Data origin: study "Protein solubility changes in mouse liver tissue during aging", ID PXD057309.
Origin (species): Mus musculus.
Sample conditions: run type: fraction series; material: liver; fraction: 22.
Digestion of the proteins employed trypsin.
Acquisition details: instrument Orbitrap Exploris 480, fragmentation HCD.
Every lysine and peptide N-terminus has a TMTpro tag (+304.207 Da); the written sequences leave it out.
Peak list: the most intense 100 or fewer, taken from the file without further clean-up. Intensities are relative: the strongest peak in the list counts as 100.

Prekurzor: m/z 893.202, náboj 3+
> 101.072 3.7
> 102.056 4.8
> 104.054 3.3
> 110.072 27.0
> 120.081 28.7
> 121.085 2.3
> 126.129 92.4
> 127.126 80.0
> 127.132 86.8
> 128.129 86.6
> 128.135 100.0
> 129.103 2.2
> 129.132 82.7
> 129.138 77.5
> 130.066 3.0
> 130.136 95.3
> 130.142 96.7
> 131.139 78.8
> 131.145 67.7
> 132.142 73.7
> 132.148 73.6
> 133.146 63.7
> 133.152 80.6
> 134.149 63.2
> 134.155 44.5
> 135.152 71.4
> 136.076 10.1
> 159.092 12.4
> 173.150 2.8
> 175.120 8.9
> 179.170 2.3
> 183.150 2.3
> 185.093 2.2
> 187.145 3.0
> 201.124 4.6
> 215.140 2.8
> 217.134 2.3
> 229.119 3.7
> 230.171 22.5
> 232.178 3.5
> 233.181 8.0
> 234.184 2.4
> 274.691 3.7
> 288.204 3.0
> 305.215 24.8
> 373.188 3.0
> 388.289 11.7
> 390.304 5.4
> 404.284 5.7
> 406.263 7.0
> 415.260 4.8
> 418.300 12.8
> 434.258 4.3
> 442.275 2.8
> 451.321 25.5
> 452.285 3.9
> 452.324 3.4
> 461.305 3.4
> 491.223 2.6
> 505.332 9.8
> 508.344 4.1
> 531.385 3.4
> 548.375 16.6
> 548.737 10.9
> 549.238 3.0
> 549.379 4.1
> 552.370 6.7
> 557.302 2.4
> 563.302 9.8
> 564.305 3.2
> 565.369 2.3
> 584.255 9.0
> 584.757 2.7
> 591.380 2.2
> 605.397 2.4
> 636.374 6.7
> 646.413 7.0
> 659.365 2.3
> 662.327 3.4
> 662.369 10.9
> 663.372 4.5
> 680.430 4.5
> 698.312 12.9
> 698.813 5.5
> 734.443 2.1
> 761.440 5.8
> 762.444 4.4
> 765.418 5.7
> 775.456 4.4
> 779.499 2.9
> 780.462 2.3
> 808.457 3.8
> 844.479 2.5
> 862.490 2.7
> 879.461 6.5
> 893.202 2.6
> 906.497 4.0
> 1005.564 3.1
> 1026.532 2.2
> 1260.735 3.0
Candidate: LIDEMVGKGFSLVQTK
Probability: 99%
Mods: only the fixed ones
Share of listed intensity explained: 82%
Backbone bonds with an ion: 10 of 15
Species: Mus musculus
Precursor neutral mass: 2676.584 Da
Order taken from the database: G7-L12
Marked peaks:
ion	m/z
y1	451.321
y2	552.370
y3	680.430
y4	779.499
b1	418.300
b2	531.385
b3	646.413
b4	775.456
b5	906.497
b6	1005.564
a1	390.304
prec+++	893.202
imm. Q	101.072
imm. E	102.056
imm. M	104.054
imm. F	120.081
intact tag	305.215
tag reporter	126.129
tag reporter	127.126
tag reporter	127.132
tag reporter	128.129
tag reporter	128.135
tag reporter	129.132
tag reporter	129.138
tag reporter	130.136
tag reporter	130.142
tag reporter	131.139
tag reporter	131.145
tag reporter	132.142
tag reporter	132.148
tag reporter	133.146
tag reporter	133.152
tag reporter	134.149
tag reporter	134.155
tag reporter	135.152
imm. F isotope	121.085
y1 isotope	452.324